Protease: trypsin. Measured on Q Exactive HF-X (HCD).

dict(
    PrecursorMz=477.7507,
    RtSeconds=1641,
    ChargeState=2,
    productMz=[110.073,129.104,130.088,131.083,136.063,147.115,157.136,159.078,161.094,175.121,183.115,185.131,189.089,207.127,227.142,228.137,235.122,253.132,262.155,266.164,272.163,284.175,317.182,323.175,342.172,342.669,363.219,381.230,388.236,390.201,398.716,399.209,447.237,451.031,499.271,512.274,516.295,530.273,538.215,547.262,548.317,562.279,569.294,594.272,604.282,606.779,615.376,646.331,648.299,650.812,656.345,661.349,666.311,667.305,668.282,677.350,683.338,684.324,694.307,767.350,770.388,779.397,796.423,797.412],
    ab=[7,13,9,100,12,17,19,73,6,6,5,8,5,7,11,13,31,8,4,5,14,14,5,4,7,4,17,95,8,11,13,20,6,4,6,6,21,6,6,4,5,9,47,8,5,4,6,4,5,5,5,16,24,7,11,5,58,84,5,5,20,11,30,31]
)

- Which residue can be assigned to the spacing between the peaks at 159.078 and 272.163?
  A gap of 113.085 fits leucine or isoleucine (L/I), residue mass 113.084.

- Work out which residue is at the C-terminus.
  Lysine, written K.

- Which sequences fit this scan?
  SALNGMPHK
Posterior probability: 99%

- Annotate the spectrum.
  * 147.115 = y1
* 284.175 = y2
* 381.230 = y3
* 512.274 = y4
* 569.294 = y5
* 683.338 = y6
* 342.172 = y6++
* 796.423 = y7
* 398.716 = y7++
* 159.078 = b2
* 272.163 = b3
* 129.104 = y1-H2O
* 130.088 = y1-NH3
* 266.164 = y2-H2O
* 363.219 = y3-H2O
* 666.311 = y6-NH3
* 779.397 = y7-NH3
* 390.201 = y7-NH3++
* 131.083 = a2
* 157.136 = int. AL-CO
* 185.131 = int. AL
* 207.127 = int. PH-CO
* 228.137 = int. LN
* 235.122 = int. PH
* 110.073 = immonium H

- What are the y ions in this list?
  y1, y2, y3, y4, y5, y6 and y7.

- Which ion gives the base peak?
  The signal at m/z 131.083 corresponds to a2, namely the first 2 residues (SA), charge 1+, minus CO.

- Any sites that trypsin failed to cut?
  It has none.